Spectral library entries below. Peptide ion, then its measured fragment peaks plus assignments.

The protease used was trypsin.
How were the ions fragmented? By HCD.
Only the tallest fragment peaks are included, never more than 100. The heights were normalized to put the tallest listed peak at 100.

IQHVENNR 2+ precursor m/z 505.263
101.071 11 imm(Q)
103.963 1
110.071 76 imm(H)
112.087 3 imm(R-NH3)
113.071 2
120.081 3
128.295 1
129.066 2
129.102 4
130.086 7
131.118 29
136.076 6
147.113 2
156.077 24
157.097 3
158.093 4 y1-NH3
164.118 2
166.062 2
170.357 2
173.129 2
175.108 7
175.119 12 y1
185.092 5
197.129 3
201.124 2
203.103 2
204.134 3
204.746 2
208.097 5
209.140 17 int(HV-CO)
214.155 2 a2
220.119 5
221.103 8
225.124 11 b2-NH3
227.280 10
230.130 2
237.135 18 int(HV)
242.151 10 b2
248.114 6
249.098 24
249.160 2
266.126 4 int(QH)
269.126 2
272.136 5 y2-NH3
287.118 6
289.162 3 y2
294.120 4
305.182 7
335.219 2
340.466 2
344.172 3
348.167 9 int(HVE-H2O)
361.201 3 b3-H2O
362.188 1
365.191 2 int(QHV)
366.178 2 int(HVE)
367.121 2
369.151 3
376.178 4 y6-NH3++
379.209 18 b3
384.692 92 y6++
386.178 4 y3-NH3
403.205 18 y3
408.150 2
426.778 2
428.781 2
431.203 4
431.695 4
439.716 45 y7-H2O++
440.207 27 y7-NH3++
459.166 5
487.744 9
496.751 3 p-NH3++
514.238 2 y4-H2O
515.224 3 y4-NH3
530.205 3
531.206 5
532.248 66 y4
574.541 2
594.264 2
614.290 4 y5-NH3
631.317 93 y5
678.274 4
751.348 6 y6-NH3
753.828 2
768.376 100 y6
784.291 2
789.312 3
879.410 10 y7-NH3
896.432 7 y7
990.403 2
1016.203 2
ID confidence: 0.99

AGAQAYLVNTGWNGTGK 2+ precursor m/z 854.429
101.071 47 a2
110.071 28
129.066 21 b2
129.102 14 y1-H2O
136.061 9
136.076 25 imm(Y)
145.097 13
147.113 13 y1
155.082 24
156.077 8
158.093 7
159.092 16 imm(W)
173.129 6
175.119 39
185.165 100 int(LV-CO)
200.103 82 b3
203.066 12
204.134 19 y2
213.160 35 int(LV)
217.129 24
226.119 9
227.271 40
227.287 11
235.107 9 int(AY)
235.120 6
254.114 7
257.126 20 int(GAQ)
271.140 30 int(AQA)
277.155 6 int(YL)
283.140 10
284.172 6
301.150 8
311.136 36 b4-NH3
328.161 46 b4
335.172 6
342.156 8
348.193 13 int(AYL)
354.179 28
359.183 60
362.205 22 y4
363.166 12 int(QAY)
371.204 10 a5
372.187 6 int(VNTG)
377.193 22
381.225 17
382.172 18 b5-NH3
389.182 8
399.199 25 b5
430.220 9
431.231 7
432.235 24
434.203 10 int(AQAY)
446.205 14
448.229 54
459.223 9 y5-NH3
467.262 10
474.198 18
476.248 42 y5
517.240 12
531.303 12
545.234 6 b6-NH3
547.298 46
562.261 13 b6
587.276 7
630.328 7
662.328 27 y6
675.346 13 b7
715.366 9
719.348 41 y7
733.379 50
804.417 19
820.396 42 y8
889.417 8
916.428 11 y9-H2O
917.405 21 y9-NH3
918.461 37
934.437 83 y9
1001.500 9
1015.499 7 y10-H2O
1016.480 9 y10-NH3
1033.506 83 y10
1058.517 29
1122.516 15
1128.579 7 y11-H2O
1146.590 69 y11
1172.558 10
1211.568 7
1229.581 24
1291.649 7 y12-H2O
1292.624 11 y12-NH3
1293.576 8
1309.653 67 y12
1344.613 14
1380.690 35 y13
1413.630 9
1414.613 9
1431.644 56
1477.649 10
1495.647 22
1530.716 6
ID confidence: 0.99

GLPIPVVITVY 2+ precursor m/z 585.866
115.087 3
119.049 3
123.044 5
136.076 44 imm(Y)
143.118 80 a2
147.044 4
155.118 2
165.055 41
169.134 22
171.113 17 b2
173.128 35
182.081 69 y1
183.114 1
183.149 53
185.165 3
187.144 2
197.129 58
201.123 19
211.144 25
213.160 3
214.155 2
215.139 4
251.176 2
254.150 2
268.166 31 b3
268.202 5
270.181 1
280.166 3
281.150 23 y2
294.182 4
296.197 100 int(PVV)
298.176 1
308.197 7 int(PIP)
310.212 6 int(IPV)
314.208 5 int(VIT)
322.213 1
324.228 1 int(LPI)
325.224 1
337.734 1
339.239 2
351.731 34
353.219 5
353.255 5 a4
360.737 5
365.254 1
367.234 4
371.229 1
379.234 9
379.270 4
381.250 6 b4
381.286 12
382.197 2 y3
393.250 10
395.265 6
397.245 4
407.265 27 int(PIPV)
409.281 33 int(IPVV)
411.261 2
413.276 2 int(VVIT)
425.276 1
435.297 1
438.307 4
450.271 2
464.286 2
464.324 2
466.303 9
478.302 7 b5
478.339 7
480.318 2
482.296 1
482.334 2
492.318 55
506.334 59 int(PIPVV)
510.329 16 int(PVVIT)
522.368 1
535.363 2
563.352 7
567.348 3
577.370 4 b6
579.387 3
589.371 8
591.380 9
605.403 2
607.382 4
609.397 2 int(PVVITV)
619.418 22 int(PIPVVI)
648.449 4 a7
652.440 1
676.439 15 b7
680.434 2
688.439 2
692.472 2
702.455 33
720.466 11
759.477 2
777.488 4
789.524 3 b8
801.524 2
872.560 2 b9-H2O
890.573 2 b9
ID confidence: 0.90

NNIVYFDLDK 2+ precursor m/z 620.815
101.071 2
102.055 4
104.053 1
110.071 9
115.087 1
120.081 7 imm(F)
129.066 1
129.102 14 y1-H2O
130.065 2
130.086 8 y1-NH3
132.081 2
136.076 9 imm(Y)
141.102 2
143.118 2
147.077 1
147.113 23 y1
156.077 2
159.092 100
167.045 1
170.061 3
173.128 2
175.071 4
175.119 3
183.113 1
184.072 7
185.093 1
185.165 2
187.087 2
187.144 2
195.040 4
197.129 1
200.140 3
201.098 3 a2
201.124 3
212.067 9 b2-NH3
213.160 1
215.139 2
219.149 1
225.124 1
227.275 1
228.134 1
229.093 24 b2
229.118 2
235.144 3
237.135 1
238.118 1
242.150 3
243.134 2
262.139 5 y2
263.103 2
263.139 3
270.145 39
272.176 5
280.129 2
283.144 3
288.155 15
288.172 5
297.156 4
298.155 7
300.171 8
308.124 2
311.139 2
315.182 7
316.166 12
325.151 4 b3-NH3
333.192 82
342.177 7 b3
370.209 1
375.224 6 y3
376.187 1 int(FDL)
396.224 2
426.166 7 int(YFD)
429.214 3
446.240 11
446.277 15
456.224 2
474.235 19
490.251 6 y4
491.213 2 int(FDLD)
503.282 1
525.235 3 int(VYFD)
533.309 5
567.292 1
572.318 1
590.330 1
602.331 8
616.369 1
637.320 8 y5
654.276 2
717.414 2
800.383 17 y6
899.451 15 y7
993.501 1
1012.535 4 y8
ID confidence: 0.99

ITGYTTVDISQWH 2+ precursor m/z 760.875
101.071 6 imm(Q)
110.071 32 imm(H)
125.107 4
136.076 99 imm(Y)
142.123 38
152.107 8
156.077 100 y1
159.077 8 int(TG)
159.092 14 imm(W)
169.134 7
173.129 5 int(TV-CO)
175.108 5 int(TT-CO)
185.092 10 int(TT-H2O)
187.144 83 a2
193.097 31 int(GY-CO)
197.129 25 b2-H2O
201.087 4
201.124 14 int(TV)
203.103 8 int(TT)
215.139 60 b2
216.098 14 int(SQ)
221.092 11 int(GY)
229.119 14 int(DI)
237.123 5 int(YT-CO)
243.109 4
247.108 7 int(YT-H2O)
254.150 74 b3-H2O
265.118 10 int(YT)
272.161 13 b3
277.118 4
284.160 7
294.145 14
297.135 4
300.155 6
304.129 14 int(TGY-H2O)
311.172 4 int(ISQ-H2O)
315.145 4 int(QW)
316.150 12 int(TVD)
322.140 30 int(TGY)
324.146 11 y2-H2O
325.130 16
328.187 4 int(VDI)
329.182 6 int(ISQ)
333.180 7
342.156 78 y2
348.156 4
387.167 11
389.219 4
402.176 7 int(SQW)
405.177 32
407.229 34 a4
417.198 14 int(TTVD)
423.188 14 int(TGYT)
426.199 9
429.236 5 int(TVDI)
435.224 5 b4
444.211 10 int(DISQ)
452.205 10 y3-H2O
453.188 18 y3-NH3
470.214 14 y3
488.214 12
504.246 6
506.225 9
512.273 6
515.254 4
518.263 4 b5-H2O
525.754 6
530.283 6
539.236 5 y4-H2O
543.283 5
548.275 6
557.247 71 y4
587.282 6
602.297 4
605.294 7
626.316 4
630.288 11
670.332 38 y5
686.320 4
727.362 5
729.358 6
732.358 4
745.374 4
767.348 5 y6-H2O
768.331 5 y6-NH3
785.358 74 y6
830.406 6
833.406 4 b8-H2O
884.427 44 y7
931.452 6
967.464 5 y8-H2O
985.475 50 y8
1050.501 6
1068.512 7 y9-H2O
1086.523 54 y9
1121.516 5
1249.587 8 y10
1288.596 5 y11-H2O
1306.607 28 y11
1407.656 9 y12
ID confidence: 0.99

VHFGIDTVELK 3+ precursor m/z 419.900
101.071 2
102.055 7 imm(E)
110.071 37 imm(H)
120.081 27 imm(F)
127.123 3
129.066 2
129.102 42 y1-H2O
130.086 35 y1-NH3
136.039 2
138.055 2
138.066 3
143.118 5
144.066 7
147.113 60 y1
153.066 2
155.118 5
164.119 3
166.061 29
171.077 5
173.129 22 int(TV-CO)
175.119 3
183.113 5 int(TV-H2O)
186.118 2 y3-H2O++
189.087 13 int(DT-CO)
197.129 7
199.072 6 int(DT-H2O)
201.124 19 int(TV)
205.097 5 int(FG)
207.118 3
209.140 15 a2
211.108 2
214.127 4
215.139 13 int(EL-CO)
217.082 6 int(DT)
220.108 29
225.124 2 int(EL-H2O)
227.103 2
227.276 8
229.119 20 int(ID)
237.135 100 b2
242.187 7 y2-H2O
243.135 3 int(EL)
243.172 2 y2-NH3
244.658 3 y4++
257.140 6 int(HF-CO)
257.666 2
260.197 60 y2
263.644 2
263.661 25
270.145 8
285.134 13 int(HF)
286.177 2 y5-H2O++
295.120 2
295.181 4 y5++
298.140 13 int(DTV-H2O)
300.174 3
305.198 3
316.151 3 int(DTV)
318.182 2 int(FGI)
320.687 2
324.145 6
330.166 12 int(IDT)
335.173 2 b6++
342.157 11 int(HFG)
342.203 3 int(VEL)
343.690 3 y6-H2O++
353.687 4
359.182 3
362.693 9
366.195 3 b3-H2O
370.151 44
371.229 60 y3-H2O
380.873 4
384.203 31 b3
389.240 38 y3
412.227 11
427.183 10
427.245 7
433.209 6 int(FGID)
441.225 65 b4
445.193 6 int(DTVE)
455.240 8 int(HFGI)
458.250 10
488.266 2
488.309 35 y4
512.273 2
526.314 13 a5
540.268 4
554.309 22 b5
570.268 8
571.341 2 y5-H2O
587.319 3
589.356 21 y5
669.337 17 b6
686.372 17 y6-H2O
704.383 18 y6
742.389 2 a7
752.371 7 b7-H2O
770.382 4 b7
856.479 5 y8-H2O
ID confidence: 0.99